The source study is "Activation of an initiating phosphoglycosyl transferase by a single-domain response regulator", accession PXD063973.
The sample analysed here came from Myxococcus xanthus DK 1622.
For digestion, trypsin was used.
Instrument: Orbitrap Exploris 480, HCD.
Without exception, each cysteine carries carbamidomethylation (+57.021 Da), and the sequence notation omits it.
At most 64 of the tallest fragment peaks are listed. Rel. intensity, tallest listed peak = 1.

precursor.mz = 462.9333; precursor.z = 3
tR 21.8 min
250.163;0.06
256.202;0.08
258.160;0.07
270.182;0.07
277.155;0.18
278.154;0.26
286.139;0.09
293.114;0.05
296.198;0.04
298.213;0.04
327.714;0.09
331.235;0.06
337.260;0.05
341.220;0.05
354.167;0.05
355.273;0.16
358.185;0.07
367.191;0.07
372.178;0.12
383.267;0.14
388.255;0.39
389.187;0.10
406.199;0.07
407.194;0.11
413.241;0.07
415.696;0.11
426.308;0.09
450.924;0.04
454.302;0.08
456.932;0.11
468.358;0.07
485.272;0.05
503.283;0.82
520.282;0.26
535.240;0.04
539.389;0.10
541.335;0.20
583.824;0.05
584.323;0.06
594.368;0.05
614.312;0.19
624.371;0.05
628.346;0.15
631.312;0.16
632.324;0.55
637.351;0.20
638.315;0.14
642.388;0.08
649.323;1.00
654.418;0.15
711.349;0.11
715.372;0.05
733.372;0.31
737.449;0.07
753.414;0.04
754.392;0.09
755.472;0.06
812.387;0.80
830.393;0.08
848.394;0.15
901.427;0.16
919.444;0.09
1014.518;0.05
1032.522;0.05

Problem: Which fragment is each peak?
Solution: y3 (331.24) | y4 (388.26) | y5 (503.28) | y6 (632.32) | y7 (733.37) | y7 2+ (367.19) | y8 (848.39) | y9 (919.44) | y10 (1032.52) | y12 2+ (637.35) | b3 (355.27) | b4 (468.36) | b5 (539.39) | b6 (654.42) | b6 2+ (327.71) | b7 (755.47) | y5-H2O (485.27) | y6-H2O (614.31) | y7-H2O (715.37) | y7-H2O 2+ (358.19) | y8-H2O (830.39) | y8-H2O 2+ (415.70) | y9-H2O (901.43) | y10-H2O (1014.52) | y12-H2O 2+ (628.35) | b3-H2O (337.26) | b7-H2O (737.45) | prec-H2O 3+ (456.93) | internal-DGL (286.14) | internal-LLA (298.21) | internal-LLAD (413.24) | internal-KLLA (426.31)

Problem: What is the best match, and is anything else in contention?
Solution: IKLLADTEDGLAK - confident, 99%
Likely also present: LYELEMK (2+), giving b2 (277.16) | y2 (278.15) | b3 (406.20) | y3 (407.19) | y4 (520.28) | y5 (649.32) | y6 (812.39)